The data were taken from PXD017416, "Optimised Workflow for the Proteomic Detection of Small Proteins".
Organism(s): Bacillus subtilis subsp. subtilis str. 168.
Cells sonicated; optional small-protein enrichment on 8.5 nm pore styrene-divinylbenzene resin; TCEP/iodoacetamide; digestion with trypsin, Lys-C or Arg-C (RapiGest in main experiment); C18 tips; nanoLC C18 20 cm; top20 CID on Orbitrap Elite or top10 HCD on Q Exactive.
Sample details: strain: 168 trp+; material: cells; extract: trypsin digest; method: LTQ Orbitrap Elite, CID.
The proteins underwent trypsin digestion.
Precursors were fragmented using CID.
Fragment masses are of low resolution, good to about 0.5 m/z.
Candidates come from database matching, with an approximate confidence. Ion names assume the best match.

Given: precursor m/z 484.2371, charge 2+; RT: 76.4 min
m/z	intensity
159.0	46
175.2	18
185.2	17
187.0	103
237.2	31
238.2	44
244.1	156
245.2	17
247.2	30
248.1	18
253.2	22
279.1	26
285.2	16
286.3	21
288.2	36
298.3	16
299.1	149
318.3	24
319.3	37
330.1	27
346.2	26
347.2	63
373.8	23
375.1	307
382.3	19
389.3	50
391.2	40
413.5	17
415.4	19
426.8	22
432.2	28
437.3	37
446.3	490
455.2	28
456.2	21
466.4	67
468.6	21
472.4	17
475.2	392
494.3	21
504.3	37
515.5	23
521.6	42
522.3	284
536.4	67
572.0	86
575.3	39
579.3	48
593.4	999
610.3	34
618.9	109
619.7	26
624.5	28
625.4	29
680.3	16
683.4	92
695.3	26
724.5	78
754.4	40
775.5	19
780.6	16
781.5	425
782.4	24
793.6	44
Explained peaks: 175.2 y(1); 288.2 y(2); 389.3 y(3); 446.3 y(4); 593.4 y(5); 781.5 y(7); 391.2 y(7)^2+; 426.8 y(8)^2+; 187.0 b(2); 244.1 b(3); 375.1 b(4); 522.3 b(5); 579.3 b(6); 680.3 b(7); 575.3 y(5)-18; 504.3 b(5)-18; 159.0 a(2); 347.2 a(4); 494.3 a(5); 475.2 prec-18^2+; 782.4 y(7) 13C
Hits:
  DAGMFGTLR: confident
Molecular formula: C41H66N12O13S
Calculated monoisotopic mass: 966.4593 Da
Error: +0.4 ppm
Intensity explained: 70%
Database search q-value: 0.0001
From protein: Surfactin synthase subunit 2 (srfAB, Q04747)
Position in protein: 714-722
Taxon: Bacillus subtilis
Residues the ladder does not order: none